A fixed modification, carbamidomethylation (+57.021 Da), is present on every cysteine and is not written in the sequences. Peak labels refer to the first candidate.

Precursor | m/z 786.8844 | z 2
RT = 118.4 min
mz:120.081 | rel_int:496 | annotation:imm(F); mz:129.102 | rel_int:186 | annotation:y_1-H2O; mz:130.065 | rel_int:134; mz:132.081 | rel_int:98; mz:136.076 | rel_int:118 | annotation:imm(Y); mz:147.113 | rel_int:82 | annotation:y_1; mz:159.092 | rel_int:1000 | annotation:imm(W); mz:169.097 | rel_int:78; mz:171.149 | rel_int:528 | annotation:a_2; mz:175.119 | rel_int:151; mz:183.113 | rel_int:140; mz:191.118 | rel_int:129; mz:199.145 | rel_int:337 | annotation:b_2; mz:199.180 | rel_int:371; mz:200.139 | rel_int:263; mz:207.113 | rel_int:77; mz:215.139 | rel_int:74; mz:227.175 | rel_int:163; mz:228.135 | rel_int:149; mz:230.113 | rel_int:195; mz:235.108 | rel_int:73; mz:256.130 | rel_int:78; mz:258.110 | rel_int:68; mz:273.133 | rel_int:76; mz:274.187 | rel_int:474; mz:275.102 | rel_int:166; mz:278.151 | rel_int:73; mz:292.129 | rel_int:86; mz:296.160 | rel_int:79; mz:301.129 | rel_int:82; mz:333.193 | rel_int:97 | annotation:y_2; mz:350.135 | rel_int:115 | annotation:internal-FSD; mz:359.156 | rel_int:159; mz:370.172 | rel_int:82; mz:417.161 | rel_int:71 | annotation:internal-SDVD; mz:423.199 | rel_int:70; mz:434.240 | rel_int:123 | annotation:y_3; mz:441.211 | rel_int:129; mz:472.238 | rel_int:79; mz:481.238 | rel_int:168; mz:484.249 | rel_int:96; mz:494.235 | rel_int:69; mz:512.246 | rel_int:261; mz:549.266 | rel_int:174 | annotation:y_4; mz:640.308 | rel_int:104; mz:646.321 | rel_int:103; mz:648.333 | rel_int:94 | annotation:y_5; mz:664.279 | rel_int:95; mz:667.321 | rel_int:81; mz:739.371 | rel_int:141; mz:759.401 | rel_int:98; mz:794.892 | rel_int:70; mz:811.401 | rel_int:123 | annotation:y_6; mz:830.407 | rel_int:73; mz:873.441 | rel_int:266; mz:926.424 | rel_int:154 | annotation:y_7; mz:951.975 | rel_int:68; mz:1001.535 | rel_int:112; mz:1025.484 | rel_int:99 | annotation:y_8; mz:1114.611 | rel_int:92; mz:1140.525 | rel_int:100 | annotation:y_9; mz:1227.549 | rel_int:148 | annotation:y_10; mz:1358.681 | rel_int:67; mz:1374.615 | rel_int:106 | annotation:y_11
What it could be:
* VVFSDVDYVDTWK	99%
Modified residues: none; Error: +2.2 ppm; Backbone bonds with an ion: 11 of 12; Source protein: NADP-dependent oxidoreductase domain-containing protein (DPMN_014309, A0A9D4S3C2); Residues: 135-147

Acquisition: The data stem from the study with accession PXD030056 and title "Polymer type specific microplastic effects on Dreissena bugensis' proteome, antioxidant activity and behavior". Species of origin: Dreissena rostriformis bugensis. Enzymatic digestion was performed using trypsin. Instrument of acquisition: Q Exactive HF-X.